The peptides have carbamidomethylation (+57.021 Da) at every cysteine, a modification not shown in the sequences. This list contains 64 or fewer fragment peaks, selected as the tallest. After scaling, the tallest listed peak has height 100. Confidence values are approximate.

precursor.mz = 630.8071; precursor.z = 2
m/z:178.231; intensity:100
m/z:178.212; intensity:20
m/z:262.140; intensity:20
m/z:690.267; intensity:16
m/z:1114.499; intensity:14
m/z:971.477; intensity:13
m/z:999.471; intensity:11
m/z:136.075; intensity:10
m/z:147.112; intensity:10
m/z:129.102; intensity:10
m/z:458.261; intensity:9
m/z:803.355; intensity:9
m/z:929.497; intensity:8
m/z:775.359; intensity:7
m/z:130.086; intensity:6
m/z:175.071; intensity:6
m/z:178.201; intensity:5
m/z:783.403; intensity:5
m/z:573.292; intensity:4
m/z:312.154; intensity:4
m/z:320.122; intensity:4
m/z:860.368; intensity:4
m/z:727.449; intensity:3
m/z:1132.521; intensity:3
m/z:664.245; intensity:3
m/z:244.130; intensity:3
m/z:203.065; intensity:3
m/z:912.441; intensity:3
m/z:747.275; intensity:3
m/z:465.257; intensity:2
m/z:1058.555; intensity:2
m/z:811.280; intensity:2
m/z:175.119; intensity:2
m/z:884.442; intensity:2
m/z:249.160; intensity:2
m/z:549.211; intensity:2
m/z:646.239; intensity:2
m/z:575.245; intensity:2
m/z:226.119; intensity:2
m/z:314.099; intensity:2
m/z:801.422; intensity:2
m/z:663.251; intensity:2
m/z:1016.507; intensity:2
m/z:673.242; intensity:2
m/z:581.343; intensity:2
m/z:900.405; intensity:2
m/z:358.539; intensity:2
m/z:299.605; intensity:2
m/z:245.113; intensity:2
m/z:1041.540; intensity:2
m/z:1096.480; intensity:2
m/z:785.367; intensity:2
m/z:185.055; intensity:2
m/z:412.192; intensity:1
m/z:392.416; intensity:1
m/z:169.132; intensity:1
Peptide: DSESDRIPVDK 99%
Calculated mass: 1259.5994 Da
Matched intensity: 47%
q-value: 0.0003
Precursor neutral mass: 1259.600 Da
Fragment matches:
mz,ion
147.112,y1
262.140,y2
458.261,y4
727.449,y6
929.497,y8
465.257,y8(2+)
1058.555,y9
573.292,y10(2+)
203.065,b2
690.267,b6
803.355,b7
900.405,b8
999.471,b9
1114.499,b10
129.102,y1-18
130.086,y1-17
244.130,y2-18
245.113,y2-17
185.055,b2-18
314.099,b3-18
673.242,b6-17
1096.480,b10-18
175.071,a2
775.359,a7
971.477,a9
312.154,PVD internal

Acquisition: Biological source: Arabidopsis thaliana. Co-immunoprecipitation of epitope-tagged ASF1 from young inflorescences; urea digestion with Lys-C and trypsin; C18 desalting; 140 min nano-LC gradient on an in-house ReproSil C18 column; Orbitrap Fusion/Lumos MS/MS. Experimental condition: strain: Col-0; method: IP-MS, 140 min gradient, Orbitrap. The proteins underwent trypsin digestion. The spectra were recorded with HCD fragmentation.